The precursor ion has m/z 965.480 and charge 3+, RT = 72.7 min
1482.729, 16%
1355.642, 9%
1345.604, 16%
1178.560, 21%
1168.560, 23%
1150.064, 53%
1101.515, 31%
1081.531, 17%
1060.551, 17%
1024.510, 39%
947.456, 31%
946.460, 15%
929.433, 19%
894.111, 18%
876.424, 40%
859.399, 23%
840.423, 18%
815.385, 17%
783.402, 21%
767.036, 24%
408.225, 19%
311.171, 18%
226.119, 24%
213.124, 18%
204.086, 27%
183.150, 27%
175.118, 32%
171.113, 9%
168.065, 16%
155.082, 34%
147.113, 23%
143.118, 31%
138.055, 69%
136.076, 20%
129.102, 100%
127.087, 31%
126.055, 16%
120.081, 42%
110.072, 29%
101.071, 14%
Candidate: GLTGPIGPPGPAGAPGDKGESGPSGPAGPTGARG
Chance of being right: 90%
Alternatives: nothing close
Modified residues: none
Formula: C123H196N38O43
Bonds covered: 11 of 33
Protein's organism: Homo sapiens
Neutral mass: 2893.418 Da
Peak labels: 143.118: a2; 171.113: b2; 226.119: internal-GPA; 311.171: b4-H2O; 408.225: b5-H2O; 783.402: y9; 840.423: y10; 876.424: y20++; 1024.510: y12; 1081.531: y13; 1101.515: y26++; 1150.064: y27++; 1168.560: y14; 1178.560: y28++; 1482.729: y17

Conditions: This one is from Homo sapiens. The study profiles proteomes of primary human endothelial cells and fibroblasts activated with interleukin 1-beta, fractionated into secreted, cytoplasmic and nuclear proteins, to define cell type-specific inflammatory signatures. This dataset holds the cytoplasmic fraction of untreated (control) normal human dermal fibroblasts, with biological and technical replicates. Recorded for this sample: material: primary fibroblasts; treatment: untreated control; extract: cytoplasmic fraction; method: LC-MS/MS data-dependent, Q Exactive, label-free. The fragments were produced by HCD.